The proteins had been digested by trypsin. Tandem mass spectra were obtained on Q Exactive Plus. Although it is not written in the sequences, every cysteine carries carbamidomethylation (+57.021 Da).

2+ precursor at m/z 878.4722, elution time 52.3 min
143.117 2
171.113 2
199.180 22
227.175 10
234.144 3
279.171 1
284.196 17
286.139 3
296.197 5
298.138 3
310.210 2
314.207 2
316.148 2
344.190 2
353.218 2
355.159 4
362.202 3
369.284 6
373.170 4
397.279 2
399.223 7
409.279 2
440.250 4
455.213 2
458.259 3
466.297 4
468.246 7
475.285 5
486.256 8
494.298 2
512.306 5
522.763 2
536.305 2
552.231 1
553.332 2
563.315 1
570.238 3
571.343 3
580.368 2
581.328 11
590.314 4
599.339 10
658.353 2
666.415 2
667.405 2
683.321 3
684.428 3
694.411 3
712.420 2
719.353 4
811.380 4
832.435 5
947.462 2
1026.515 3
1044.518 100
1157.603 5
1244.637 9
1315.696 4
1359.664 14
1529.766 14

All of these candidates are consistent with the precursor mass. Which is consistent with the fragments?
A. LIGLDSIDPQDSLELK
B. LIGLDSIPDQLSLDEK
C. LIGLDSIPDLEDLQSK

Option C: LIGLDSIPDLEDLQSK. Matched b and y ions per candidate: 13 for A, 14 for B and 19 for C.

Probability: 99%
Matched peaks:
IG-CO internal: 143.12
IG internal: 171.11
a2+: 199.18
b2+: 227.18
y2+: 234.14
b3+: 284.20
GLD internal: 286.14
LDS-H2O internal: 298.14
LDS internal: 316.15
y3-H2O+: 344.19
y3+: 362.20
a4+: 369.28
GLDS internal: 373.17
b4+: 397.28
IGLD internal: 399.22
PDLE internal: 455.21
y4-NH3+: 458.26
y4+: 475.29
b5-H2O+: 494.30
b5+: 512.31
y9++: 522.76
PDLED internal: 570.24
a6+: 571.34
b6-H2O+: 581.33
y5+: 590.31
b6+: 599.34
PDLEDL internal: 683.32
a7+: 684.43
b7-H2O+: 694.41
b7+: 712.42
y6+: 719.35
y7+: 832.44
y8+: 947.46
y9-H2O+: 1026.52
y9+: 1044.52
y10+: 1157.60
y11+: 1244.64
y12+: 1359.66
y14+: 1529.77